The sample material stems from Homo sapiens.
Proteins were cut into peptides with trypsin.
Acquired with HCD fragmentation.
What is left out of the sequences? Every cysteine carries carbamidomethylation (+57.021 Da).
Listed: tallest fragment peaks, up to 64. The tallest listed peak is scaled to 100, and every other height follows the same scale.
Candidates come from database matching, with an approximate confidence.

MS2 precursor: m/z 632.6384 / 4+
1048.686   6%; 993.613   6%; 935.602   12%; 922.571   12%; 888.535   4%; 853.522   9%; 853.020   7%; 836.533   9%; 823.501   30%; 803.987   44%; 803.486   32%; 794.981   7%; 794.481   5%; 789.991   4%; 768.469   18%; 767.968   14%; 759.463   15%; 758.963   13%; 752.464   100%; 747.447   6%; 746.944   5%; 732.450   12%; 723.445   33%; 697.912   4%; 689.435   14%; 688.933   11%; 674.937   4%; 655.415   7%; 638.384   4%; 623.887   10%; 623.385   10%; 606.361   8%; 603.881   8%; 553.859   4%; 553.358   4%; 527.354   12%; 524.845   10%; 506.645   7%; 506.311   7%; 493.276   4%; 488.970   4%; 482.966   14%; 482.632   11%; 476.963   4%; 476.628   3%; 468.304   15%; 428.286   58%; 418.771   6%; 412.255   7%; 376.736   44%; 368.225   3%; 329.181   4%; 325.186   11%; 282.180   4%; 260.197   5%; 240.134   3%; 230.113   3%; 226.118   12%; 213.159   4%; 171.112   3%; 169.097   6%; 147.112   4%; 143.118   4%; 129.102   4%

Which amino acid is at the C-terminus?
Lysine [K].

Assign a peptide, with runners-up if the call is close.
* KPRELVLVIGTGISAAVAPQVPALK (prob. 99%)

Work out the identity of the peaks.
y1	147.112
y2	260.197
y4	428.286
y5	527.354
y6	655.415
y7	752.464
y7++	376.736
y8	823.501
y8++	412.255
y9	922.571
y10	993.613
b6	723.445
b7	836.533
b7++	418.771
b8	935.602
b8++	468.304
b9	1048.686
b9++	524.845
b10++	553.358
b11++	603.881
b13++	688.933
b14++	732.450
b15++	767.968
b16++	803.486
b17++	853.020
b18++	888.535
b24+++	794.481
y1-H2O	129.102
y6-NH3	638.384
y7-NH3++	368.225
b12-H2O++	623.385
b15-H2O++	758.963
int. IG-CO	143.118
int. AP	169.097
int. IG	171.112
int. LV	213.159
int. PQ	226.118
int. SAA	230.113
int. PAL	282.180
int. PQV	325.186
int. IGTG	329.181
int. PQVPA	493.276
int. PQVPAL	606.361
b10++ isotope	553.859
b12-H2O++ isotope	623.887
b13++ isotope	689.435
b15-H2O++ isotope	759.463
b15++ isotope	768.469
b16++ isotope	803.987
b17++ isotope	853.522

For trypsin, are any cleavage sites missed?
The chain stayed uncut after R3, which makes 1.

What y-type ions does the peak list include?
y1, y2, y4, y5, y6, y7, y8, y9 and y10.

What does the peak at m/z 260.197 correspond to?
m/z 260.197 = y2; the last 2 residues (LK), charge 1+.

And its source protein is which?
Protein FAM118B (FAM118B, Q9BPY3), residues 39 to 63.